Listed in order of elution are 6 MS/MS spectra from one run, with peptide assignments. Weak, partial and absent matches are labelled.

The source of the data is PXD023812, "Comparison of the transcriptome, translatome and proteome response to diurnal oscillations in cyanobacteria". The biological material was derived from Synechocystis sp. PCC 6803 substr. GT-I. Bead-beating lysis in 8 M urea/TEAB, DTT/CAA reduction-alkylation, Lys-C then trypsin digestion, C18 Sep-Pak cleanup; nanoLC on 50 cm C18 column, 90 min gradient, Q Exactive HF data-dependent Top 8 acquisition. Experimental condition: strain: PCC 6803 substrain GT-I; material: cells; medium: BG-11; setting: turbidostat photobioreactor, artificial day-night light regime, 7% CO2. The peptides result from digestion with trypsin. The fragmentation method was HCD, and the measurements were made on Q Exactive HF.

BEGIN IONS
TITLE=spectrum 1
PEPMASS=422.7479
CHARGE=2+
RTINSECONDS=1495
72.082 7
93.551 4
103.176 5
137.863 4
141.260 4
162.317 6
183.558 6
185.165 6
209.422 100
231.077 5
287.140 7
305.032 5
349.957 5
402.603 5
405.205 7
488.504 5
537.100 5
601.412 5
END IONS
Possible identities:
1) GVIAVTER | 25%
Identified fragments:
ion	m/z
imm. V	72.082
y2-NH3	287.140
y3	405.205

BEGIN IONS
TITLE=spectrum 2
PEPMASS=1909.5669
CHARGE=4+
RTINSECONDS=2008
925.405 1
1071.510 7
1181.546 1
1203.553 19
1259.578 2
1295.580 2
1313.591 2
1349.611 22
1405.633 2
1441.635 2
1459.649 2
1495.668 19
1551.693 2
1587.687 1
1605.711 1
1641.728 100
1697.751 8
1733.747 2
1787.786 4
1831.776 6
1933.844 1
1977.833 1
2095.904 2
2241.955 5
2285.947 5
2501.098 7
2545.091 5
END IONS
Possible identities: unidentified

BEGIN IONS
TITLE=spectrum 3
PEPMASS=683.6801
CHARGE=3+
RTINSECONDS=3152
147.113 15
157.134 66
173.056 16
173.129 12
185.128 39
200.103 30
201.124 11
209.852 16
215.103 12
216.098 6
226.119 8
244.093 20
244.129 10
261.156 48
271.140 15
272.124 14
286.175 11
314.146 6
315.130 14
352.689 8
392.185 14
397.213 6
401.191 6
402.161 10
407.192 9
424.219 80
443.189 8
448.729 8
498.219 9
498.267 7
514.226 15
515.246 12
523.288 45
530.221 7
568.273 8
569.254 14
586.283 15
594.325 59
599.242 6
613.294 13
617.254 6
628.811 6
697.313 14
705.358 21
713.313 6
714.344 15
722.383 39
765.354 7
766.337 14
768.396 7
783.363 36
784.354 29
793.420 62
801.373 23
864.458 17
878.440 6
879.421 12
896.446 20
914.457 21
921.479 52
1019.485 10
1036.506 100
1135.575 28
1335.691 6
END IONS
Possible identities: unknown

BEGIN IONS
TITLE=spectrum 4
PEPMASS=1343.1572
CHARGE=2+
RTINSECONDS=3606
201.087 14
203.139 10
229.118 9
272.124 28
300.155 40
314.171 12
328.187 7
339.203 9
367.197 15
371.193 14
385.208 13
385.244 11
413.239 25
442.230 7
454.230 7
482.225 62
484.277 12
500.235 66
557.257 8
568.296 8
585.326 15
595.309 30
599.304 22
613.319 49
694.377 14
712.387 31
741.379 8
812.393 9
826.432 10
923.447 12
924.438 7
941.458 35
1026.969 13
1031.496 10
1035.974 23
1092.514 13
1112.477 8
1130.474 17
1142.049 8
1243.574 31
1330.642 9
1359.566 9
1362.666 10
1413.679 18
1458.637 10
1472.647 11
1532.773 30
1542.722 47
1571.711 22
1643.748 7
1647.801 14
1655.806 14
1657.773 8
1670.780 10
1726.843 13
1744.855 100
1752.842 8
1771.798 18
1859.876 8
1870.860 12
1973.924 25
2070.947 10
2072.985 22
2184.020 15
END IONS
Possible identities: not identified

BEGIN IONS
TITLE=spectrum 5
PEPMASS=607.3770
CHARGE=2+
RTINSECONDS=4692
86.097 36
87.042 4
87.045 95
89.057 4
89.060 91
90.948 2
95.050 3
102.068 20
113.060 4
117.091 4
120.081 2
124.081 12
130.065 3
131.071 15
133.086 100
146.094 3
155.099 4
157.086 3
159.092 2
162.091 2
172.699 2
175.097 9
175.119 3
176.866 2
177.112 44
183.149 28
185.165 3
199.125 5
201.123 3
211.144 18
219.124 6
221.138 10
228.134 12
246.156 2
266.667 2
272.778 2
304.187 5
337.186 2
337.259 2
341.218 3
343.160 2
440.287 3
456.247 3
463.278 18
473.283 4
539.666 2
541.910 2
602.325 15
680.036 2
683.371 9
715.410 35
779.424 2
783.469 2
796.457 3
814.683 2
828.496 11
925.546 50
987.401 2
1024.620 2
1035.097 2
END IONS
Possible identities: no reliable match

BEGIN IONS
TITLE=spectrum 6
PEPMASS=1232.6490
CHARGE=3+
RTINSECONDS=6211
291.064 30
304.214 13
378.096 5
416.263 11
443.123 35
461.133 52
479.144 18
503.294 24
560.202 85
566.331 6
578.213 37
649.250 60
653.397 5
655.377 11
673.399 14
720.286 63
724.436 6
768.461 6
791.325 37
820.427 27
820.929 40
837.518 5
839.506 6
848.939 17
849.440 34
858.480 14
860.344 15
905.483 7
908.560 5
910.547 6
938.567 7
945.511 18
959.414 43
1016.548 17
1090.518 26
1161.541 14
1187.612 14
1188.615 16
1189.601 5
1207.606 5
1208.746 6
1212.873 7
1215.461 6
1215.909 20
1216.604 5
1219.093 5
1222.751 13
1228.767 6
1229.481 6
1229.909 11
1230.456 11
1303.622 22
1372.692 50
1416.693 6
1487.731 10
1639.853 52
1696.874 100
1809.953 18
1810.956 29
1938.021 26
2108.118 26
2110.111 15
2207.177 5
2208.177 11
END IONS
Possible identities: not identified